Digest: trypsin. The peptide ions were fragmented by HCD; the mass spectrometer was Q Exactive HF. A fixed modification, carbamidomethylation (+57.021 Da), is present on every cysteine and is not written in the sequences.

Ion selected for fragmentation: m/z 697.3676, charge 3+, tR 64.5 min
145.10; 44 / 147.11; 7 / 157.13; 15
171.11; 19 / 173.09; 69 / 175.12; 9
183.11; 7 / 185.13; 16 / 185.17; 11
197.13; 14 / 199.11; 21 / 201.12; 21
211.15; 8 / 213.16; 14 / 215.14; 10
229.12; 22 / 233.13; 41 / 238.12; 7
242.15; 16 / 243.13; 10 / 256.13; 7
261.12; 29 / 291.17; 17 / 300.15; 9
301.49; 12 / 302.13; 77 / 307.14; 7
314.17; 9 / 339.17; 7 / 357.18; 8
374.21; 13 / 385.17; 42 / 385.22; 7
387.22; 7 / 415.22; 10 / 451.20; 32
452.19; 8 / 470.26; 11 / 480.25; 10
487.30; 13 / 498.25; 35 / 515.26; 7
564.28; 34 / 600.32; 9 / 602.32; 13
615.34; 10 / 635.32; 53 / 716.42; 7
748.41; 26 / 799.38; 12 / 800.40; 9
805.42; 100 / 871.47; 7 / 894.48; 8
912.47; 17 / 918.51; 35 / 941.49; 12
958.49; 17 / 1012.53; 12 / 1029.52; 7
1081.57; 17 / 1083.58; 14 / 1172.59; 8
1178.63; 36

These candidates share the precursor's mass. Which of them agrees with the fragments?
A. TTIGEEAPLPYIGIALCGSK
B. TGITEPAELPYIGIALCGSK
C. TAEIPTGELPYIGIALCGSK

Answer: C (TAEIPTGELPYIGIALCGSK). Matches among the b and y ions: 13 for A, 13 for B and 16 for C.

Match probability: 0.99
Ion assignments: y8 at 805.42; b3 at 302.13; b2 at 173.09; y6 at 635.32; a2 at 145.10; internal PTGE at 385.17; internal PY-CO at 233.13; y11 at 1178.63; y9 at 918.51; internal PTGEL at 498.25; y5 at 564.28; y4 at 451.20; internal PY at 261.12; y7 at 748.41; internal PT at 199.11; internal IG at 171.11; y10 at 1081.57; b9 at 912.47; y3 at 291.17; internal GIA at 242.15; internal IA at 185.13; internal IA-CO at 157.13; b8 at 799.38; b4 at 415.22; internal EI-CO at 215.14; internal EI at 243.13; internal GEL at 300.15; internal AEI at 314.17; internal IP at 211.15; b11 at 1172.59; y1 at 147.11; internal PTG-H2O at 238.12; internal PTG at 256.13; a4 at 387.22